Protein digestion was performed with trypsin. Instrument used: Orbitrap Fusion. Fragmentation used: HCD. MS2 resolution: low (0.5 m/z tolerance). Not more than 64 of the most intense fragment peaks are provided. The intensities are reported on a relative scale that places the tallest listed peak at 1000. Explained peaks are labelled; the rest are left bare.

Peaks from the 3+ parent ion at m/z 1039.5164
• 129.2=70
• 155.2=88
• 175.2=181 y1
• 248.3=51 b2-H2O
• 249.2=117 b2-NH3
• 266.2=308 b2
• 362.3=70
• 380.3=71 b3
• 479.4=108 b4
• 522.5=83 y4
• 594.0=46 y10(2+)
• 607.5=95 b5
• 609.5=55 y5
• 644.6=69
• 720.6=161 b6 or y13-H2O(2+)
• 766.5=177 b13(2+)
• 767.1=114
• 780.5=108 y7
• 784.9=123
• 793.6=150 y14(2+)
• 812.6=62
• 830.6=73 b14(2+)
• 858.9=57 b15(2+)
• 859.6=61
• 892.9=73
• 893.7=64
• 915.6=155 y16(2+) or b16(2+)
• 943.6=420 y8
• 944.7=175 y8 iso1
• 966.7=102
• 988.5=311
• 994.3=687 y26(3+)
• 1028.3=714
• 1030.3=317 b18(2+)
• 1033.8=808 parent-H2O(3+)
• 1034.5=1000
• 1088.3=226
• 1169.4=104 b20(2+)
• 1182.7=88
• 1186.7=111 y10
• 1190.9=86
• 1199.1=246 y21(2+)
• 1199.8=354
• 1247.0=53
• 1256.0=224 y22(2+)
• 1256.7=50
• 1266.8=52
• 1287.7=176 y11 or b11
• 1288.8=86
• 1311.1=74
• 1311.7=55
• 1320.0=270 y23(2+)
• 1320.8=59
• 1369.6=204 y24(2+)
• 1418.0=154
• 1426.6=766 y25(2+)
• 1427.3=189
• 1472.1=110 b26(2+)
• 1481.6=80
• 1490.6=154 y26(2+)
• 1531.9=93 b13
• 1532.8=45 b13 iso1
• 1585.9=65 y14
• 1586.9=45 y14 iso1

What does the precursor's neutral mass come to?
The neutral mass is 3115.527 Da, from (m/z − 1.00728) × 3.

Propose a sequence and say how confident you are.
* HQNVQLPREGQEDQGLTKDYGNSPLHR - firm, 99%

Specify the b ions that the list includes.
b2, b3, b4, b5, b13, b14, b15, b18, b20 and b26.